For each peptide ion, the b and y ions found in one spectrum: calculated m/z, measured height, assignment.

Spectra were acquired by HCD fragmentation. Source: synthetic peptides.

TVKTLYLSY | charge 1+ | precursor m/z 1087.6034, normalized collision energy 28
201.123;6.4(b2) 329.218;14.9(b3) 430.266;41.0(b4)
543.350;44.8(b5) 545.261;13.3(y4) 706.413;100.0(b6)
759.392;8.2(y6) 819.497;90.8(b7) 887.487;35.8(y7)
906.529;46.4(b8)

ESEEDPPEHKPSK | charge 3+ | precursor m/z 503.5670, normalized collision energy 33
147.113;1.8(y1) 217.082;5.3(b2) 331.198;6.0(y3)
411.727;11.9(y7 2+) 459.293;2.6(y4) 460.253;100.0(y8 2+)
517.767;5.2(y9 2+) 596.352;2.4(y5) 646.810;2.6(y11 2+)
725.394;2.8(y6) 822.447;9.2(y7) 919.500;5.0(y8)

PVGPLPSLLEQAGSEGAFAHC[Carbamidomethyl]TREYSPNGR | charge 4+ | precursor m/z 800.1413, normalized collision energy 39
175.119;34.5(y1) 197.128;31.3(b2) 232.140;12.4(y2)
254.150;36.3(b3) 346.183;1.6(y3) 347.169;2.5(y6 2+)
351.203;10.5(b4) 443.236;31.2(y4) 459.542;8.8(y11 3+)
464.287;92.9(b5) 483.221;3.8(y12 3+) 530.268;14.6(y5)
532.244;4.7(y13 3+) 555.923;2.1(y14 3+) 561.340;5.1(b6)
574.930;8.5(y15 3+) 620.280;20.2(y10 2+) 646.955;2.5(y17 3+)
648.372;37.9(b7) 688.810;29.3(y11 2+) 693.331;24.0(y6)
724.328;42.1(y12 2+) 761.456;67.5(b8) 797.863;41.2(y13 2+)
822.374;11.4(y7) 833.381;18.9(y14 2+) 861.892;86.0(y15 2+)
874.540;31.7(b9) 926.413;28.4(y16 2+) 969.929;28.4(y17 2+)
998.440;100.0(y18 2+) 1003.582;16.7(b10) 1033.958;57.5(y19 2+)
1097.988;21.4(y20 2+) 1131.641;4.7(b11) 1162.509;19.6(y21 2+)
1219.051;7.9(y22 2+) 1319.109;2.8(y24 2+) 1367.635;4.6(y25 2+)

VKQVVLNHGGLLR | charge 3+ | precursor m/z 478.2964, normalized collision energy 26
175.119;5.3(y1) 228.171;28.4(b2) 288.203;1.1(y2)
326.698;13.1(y6 2+) 356.229;14.8(b3) 383.720;8.0(y7 2+)
401.287;0.8(y3) 440.262;18.9(y8 2+) 455.298;4.2(b4)
458.309;6.1(y4) 459.780;4.3(b8 2+) 488.290;1.8(b9 2+)
489.796;32.9(y9 2+) 515.330;28.0(y5) 516.801;0.5(b10 2+)
539.330;49.2(y10 2+) 554.366;2.5(b5) 573.343;0.4(b11 2+)
603.359;100.0(y11 2+) 629.885;0.4(b12 2+) 652.389;11.4(y6)
667.407;14.9(y12 2+) 766.432;11.2(y7) 781.493;2.1(b7)
879.516;9.2(y8) 978.584;8.5(y9) 1077.653;0.9(y10)

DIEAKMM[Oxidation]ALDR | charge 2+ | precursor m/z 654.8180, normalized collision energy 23
175.119;57.8(y1) 229.118;42.4(b2) 290.146;9.9(y2)
358.161;40.8(b3) 403.230;15.7(y3) 429.198;18.9(b4)
476.241;94.8(y8 2+) 540.762;95.6(y9 2+) 597.305;100.0(y10 2+)
752.343;88.4(y6) 880.438;15.9(y7) 951.475;48.5(y8)
1134.517;35.1(b10)

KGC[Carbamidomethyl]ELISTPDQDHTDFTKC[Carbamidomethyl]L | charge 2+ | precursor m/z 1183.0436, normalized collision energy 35
186.124;8.4(b2) 292.133;46.7(y2) 346.154;33.8(b3)
420.228;41.1(y3) 475.197;39.3(b4) 521.275;26.7(y4)
588.281;100.0(b5) 668.344;19.4(y5) 701.365;96.2(b6)
741.338;12.4(b13 2+) 783.371;13.2(y6) 788.397;17.8(b7)
849.375;37.5(b15 2+) 884.418;13.6(y7) 889.445;45.0(b8)
922.910;9.7(b16 2+) 1021.477;51.5(y8) 1037.481;15.8(b18 2+)
1101.525;17.6(b10) 1136.504;9.3(y9) 1344.610;10.5(b12)
1476.642;26.2(y12)

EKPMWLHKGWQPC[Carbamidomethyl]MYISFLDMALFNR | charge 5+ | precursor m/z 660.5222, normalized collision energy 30
175.119;14.2(y1) 258.145;2.9(b2) 275.161;4.4(y4 2+)
289.162;14.6(y2) 436.230;99.0(y3) 486.238;1.3(b4)
506.927;1.1(b12 3+) 549.314;100.0(y4) 560.271;6.0(b13 3+)
603.951;8.9(b14 3+) 620.352;81.7(y5) 647.332;4.0(b10 2+)
658.305;13.0(b15 3+) 672.317;3.3(b5) 696.000;3.9(b16 3+)
711.361;7.9(b11 2+) 725.011;6.1(b17 3+) 751.392;34.9(y6)
785.401;3.7(b6) 839.903;3.2(b13 2+) 866.419;46.9(y7)
905.423;13.2(b14 2+) 922.460;3.1(b7) 979.503;10.1(y8)
986.955;18.3(b15 2+) 1043.497;15.0(b16 2+) 1087.013;11.6(b17 2+)
1160.547;7.0(b18 2+) 1213.603;2.6(y10) 1274.602;4.5(b20 2+)
1421.715;1.4(b11)

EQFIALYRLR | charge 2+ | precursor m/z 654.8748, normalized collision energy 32
175.119;52.6(y1) 258.108;75.6(b2) 288.203;11.7(y2)
360.729;3.7(y5 2+) 396.248;8.8(y6 2+) 405.177;41.4(b3)
444.304;4.4(y3) 452.790;10.6(y7 2+) 518.261;5.0(b4)
526.324;34.3(y8 2+) 589.298;6.1(b5) 590.353;100.0(y9 2+)
607.367;15.5(y4) 720.452;16.9(y5) 791.489;47.4(y6)
904.573;22.7(y7) 1021.547;17.9(b8) 1051.641;28.5(y8)
1134.631;15.3(b9) 1179.700;1.7(y9)